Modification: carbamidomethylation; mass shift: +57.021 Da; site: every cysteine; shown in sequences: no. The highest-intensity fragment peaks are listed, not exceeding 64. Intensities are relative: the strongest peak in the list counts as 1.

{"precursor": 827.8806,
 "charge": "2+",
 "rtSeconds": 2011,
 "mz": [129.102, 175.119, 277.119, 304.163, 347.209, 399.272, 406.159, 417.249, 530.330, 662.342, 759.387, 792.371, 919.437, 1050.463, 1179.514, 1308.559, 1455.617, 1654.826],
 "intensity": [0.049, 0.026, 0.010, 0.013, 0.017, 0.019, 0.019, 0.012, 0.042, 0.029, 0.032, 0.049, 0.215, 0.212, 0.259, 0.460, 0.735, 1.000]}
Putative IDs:
1. AKFEEMCNDLLER - 99%
Theoretical neutral mass: 1653.7491 Da
Intensity explained: 66%
Backbone bonds with an ion: 11 of 12
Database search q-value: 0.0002
Order not fixed by the main ion series: N8-D9
Fragment assignments: [(175.119, "y(1)"), (277.119, "int(FE)"), (304.163, "y(2)"), (347.209, "b(3)"), (406.159, "int(FEE)"), (417.249, "y(3)"), (530.330, "y(4)"), (759.387, "y(6)"), (792.371, "y(12)^2+"), (919.437, "y(7)"), (1050.463, "y(8)"), (1179.514, "y(9)"), (1308.559, "y(10)"), (1455.617, "y(11)")]

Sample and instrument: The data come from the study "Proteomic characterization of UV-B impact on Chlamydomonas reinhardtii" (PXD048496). This sample is of Chlamydomonas reinhardtii origin. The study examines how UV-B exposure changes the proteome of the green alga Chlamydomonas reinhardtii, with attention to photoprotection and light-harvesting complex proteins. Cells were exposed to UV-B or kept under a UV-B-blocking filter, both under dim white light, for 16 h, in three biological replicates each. Sample conditions: material: cells, membrane-enriched pellet; treatment: UV-B; time: 16 h; medium: High Salt Medium. Digestion protease: trypsin. MS used: Q Exactive HF.